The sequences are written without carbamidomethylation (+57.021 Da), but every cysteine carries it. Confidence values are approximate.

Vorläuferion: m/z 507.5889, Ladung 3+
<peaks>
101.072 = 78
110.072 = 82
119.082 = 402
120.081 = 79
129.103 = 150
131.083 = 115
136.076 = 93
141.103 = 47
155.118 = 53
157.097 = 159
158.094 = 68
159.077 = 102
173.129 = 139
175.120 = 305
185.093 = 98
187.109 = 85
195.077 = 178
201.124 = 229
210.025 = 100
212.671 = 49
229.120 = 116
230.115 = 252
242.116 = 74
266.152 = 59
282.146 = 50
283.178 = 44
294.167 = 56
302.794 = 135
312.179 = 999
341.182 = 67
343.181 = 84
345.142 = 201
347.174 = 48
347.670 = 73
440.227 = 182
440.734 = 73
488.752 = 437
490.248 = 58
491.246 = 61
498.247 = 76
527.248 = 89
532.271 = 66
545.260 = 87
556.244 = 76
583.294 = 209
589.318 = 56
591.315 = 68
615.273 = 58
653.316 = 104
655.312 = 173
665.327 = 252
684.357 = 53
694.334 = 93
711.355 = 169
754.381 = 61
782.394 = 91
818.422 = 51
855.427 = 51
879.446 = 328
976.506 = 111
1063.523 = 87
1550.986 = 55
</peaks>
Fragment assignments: 175.120 [y1 +R]; 312.179 [y2 +H]; 583.294 [y5 +GVD]; 711.355 [y6 +Q]; 782.394 [y7 +A]; 879.446 [y8 +P]; 440.227 [y8++]; 976.506 [y9 +P]; 488.752 [y9++]; 1063.523 [y10 +S]; 532.271 [y10++]; 230.115 [b2 +TQ]; 345.142 [b3 +D]; 545.260 [b5 +IS]; 158.094 [y1-NH3]; 294.167 [y2-H2O]; 694.334 [y6-NH3]; 347.174 [y6-H2O++]; 347.670 [y6-NH3++]; 527.248 [b5-H2O]; 129.103 [GV-CO internal]; 157.097 [GV internal]; 173.129 [IS-CO internal]; 185.093 [SP internal]; 201.124 [IS internal]; 229.120 [DI internal]; 266.152 [PPA internal]; 282.146 [SPP internal]; 101.072 [imm Q]; 110.072 [imm H]
Proposed peptide: TQDISPPAQGVDHR - firm, 99%
Modified residues: none
Bond coverage: 10 of 13
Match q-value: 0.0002
Observed mass: 1519.745 Da

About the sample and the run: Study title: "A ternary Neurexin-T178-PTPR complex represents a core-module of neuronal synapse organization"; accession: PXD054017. Species in the dataset: Mus musculus and Rattus norvegicus. Peptides were produced with trypsin as the protease. Ion dissociation was performed by HCD.